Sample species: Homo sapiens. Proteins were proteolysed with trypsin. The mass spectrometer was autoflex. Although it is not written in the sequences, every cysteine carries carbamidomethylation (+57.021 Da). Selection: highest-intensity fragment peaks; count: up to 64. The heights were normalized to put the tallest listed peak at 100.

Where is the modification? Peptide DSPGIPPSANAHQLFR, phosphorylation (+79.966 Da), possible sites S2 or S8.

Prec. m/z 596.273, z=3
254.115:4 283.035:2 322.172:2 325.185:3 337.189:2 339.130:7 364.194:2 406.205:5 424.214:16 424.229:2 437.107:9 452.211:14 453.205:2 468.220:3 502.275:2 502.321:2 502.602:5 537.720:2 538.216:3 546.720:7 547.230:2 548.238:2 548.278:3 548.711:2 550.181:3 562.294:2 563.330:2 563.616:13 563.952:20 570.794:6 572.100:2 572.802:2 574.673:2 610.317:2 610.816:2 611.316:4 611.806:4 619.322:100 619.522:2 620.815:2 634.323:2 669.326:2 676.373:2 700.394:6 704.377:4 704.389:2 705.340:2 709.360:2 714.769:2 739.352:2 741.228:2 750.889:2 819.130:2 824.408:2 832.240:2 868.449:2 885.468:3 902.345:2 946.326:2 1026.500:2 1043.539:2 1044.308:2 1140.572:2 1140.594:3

The modification is located at S2, i.e. DS[Phospho]PGIPPSANAHQLFR. b4 at 437.107, y10 2+ at 570.794 and y11 2+ at 619.322: consistent with S2, not with S8.

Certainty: 99%
Identified fragments: {"b2": 283.035, "b4-H3PO4": 339.130, "b4": 437.107, "b5-H3PO4": 452.211, "y14 3+": 502.275, "b5": 550.181, "y10-NH3 2+": 562.294, "y4": 563.330, "parent-H3PO4 3+": 563.616, "parent-H3PO4 3+ 13C": 563.952, "y10 2+": 570.794, "y11-H2O 2+": 610.317, "y11-NH3 2+": 610.816, "y11 2+": 619.322, "y5": 700.394, "y13 2+": 704.377, "y7-NH3": 868.449, "y7": 885.468, "y9-NH3": 1026.500, "y9": 1043.539, "y10": 1140.594}